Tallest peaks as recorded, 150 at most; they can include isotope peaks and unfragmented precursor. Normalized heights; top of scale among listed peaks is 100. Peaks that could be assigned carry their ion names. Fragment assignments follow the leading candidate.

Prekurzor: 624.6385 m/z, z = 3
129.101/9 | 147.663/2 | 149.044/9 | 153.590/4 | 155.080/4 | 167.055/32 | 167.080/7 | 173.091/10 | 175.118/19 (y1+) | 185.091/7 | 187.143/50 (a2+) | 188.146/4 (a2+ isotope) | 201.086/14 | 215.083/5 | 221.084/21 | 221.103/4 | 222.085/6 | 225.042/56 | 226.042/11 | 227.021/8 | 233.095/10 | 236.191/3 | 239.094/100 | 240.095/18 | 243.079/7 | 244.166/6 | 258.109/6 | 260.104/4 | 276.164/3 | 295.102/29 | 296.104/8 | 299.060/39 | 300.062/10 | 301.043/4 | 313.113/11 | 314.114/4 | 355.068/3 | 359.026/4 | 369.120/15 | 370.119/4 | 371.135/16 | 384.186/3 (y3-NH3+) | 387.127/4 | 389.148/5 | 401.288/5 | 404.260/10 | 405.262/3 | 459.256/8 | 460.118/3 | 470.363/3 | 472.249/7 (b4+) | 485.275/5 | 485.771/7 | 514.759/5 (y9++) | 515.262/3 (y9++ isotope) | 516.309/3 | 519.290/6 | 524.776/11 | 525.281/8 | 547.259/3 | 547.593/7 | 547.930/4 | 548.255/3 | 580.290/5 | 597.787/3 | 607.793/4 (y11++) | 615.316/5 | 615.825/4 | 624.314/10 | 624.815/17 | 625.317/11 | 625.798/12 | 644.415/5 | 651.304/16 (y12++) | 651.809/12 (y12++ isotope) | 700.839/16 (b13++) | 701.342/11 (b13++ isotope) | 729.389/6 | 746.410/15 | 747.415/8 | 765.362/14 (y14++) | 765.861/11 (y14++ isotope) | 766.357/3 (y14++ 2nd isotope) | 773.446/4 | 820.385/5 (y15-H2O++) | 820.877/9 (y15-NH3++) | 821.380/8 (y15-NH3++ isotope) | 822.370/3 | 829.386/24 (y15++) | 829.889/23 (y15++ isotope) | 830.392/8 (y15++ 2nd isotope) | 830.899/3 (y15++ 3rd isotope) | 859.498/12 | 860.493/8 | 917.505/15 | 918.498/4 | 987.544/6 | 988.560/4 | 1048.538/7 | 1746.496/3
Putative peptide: TIQEVSGEREAAEAPER
Confidence: confident, 99%
Modified residues: none
Elemental formula: C76H126N24O31
Error: -4.5 ppm
Explained intensity: 25%
Source protein: Bifunctional uridylyltransferase/uridylyl-removing enzyme (glnD, A0A0K2GAR8)
Species: Nitrospira moscoviensis

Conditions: Sample organism: Nitrospira moscoviensis. For digestion, trypsin was used. Instrument = Q Exactive.